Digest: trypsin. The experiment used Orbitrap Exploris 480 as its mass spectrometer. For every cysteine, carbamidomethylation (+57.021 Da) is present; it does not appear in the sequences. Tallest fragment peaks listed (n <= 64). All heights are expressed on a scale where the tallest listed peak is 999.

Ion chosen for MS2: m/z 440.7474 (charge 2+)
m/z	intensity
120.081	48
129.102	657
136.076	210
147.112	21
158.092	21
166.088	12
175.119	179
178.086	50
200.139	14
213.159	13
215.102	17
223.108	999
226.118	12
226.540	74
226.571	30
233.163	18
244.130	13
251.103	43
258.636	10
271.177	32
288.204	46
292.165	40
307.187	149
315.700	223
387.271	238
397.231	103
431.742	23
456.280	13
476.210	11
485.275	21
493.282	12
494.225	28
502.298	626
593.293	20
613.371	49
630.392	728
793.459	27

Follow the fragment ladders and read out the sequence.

The 2+ precursor at m/z 440.7474 corresponds to a neutral mass of 879.480 Da.

For the y series, read from the C-terminus and start from water plus a proton (19.018):
y1 175.119: +156.101 = R
y2 288.204: +113.085 = L/I
y3 387.271: +99.067 = V
y4 502.298: +115.027 = D
y5 630.392: +128.094 = K
y6 793.459: +163.067 = Y
Interval from the last y ion to the full peptide (MH+): 87.03 = S

The b series is read from the N-terminus and starts from a proton (1.007):
b2 251.103: +250.096 = maybe S + Y; order not shown
b4 494.225: +243.122 = maybe D + K, or R + S; order not shown
b5 593.293: +99.068 = V
Going from the last b ion to the whole peptide (MH+ minus water): 269.18 = maybe L/I + R; order not shown

Matched to SYKDVIR, 879.481 Da calc. The ladders do not distinguish L from I.

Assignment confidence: 99%
Fragment ions:
- a2, 223.108
- y5, 630.392
- y4, 502.298
- y3, 387.271
- y5 2+, 315.700
- Y immonium, 136.076
- y1, 175.119
- y5-NH3 2+, 307.187
- y6 2+, 397.231
- y5-NH3, 613.371
- y2, 288.204
- b2, 251.103
- internal-YK, 292.165
- y2-NH3, 271.177
- b4, 494.225
- y6, 793.459
- parent-H2O 2+, 431.742
- y1-NH3, 158.092
- y4-NH3, 485.275
- b5, 593.293
- internal-DV, 215.102
- internal-VI, 213.159
- internal-KDVI, 456.280
- internal-KD, 244.130
- b4-H2O, 476.210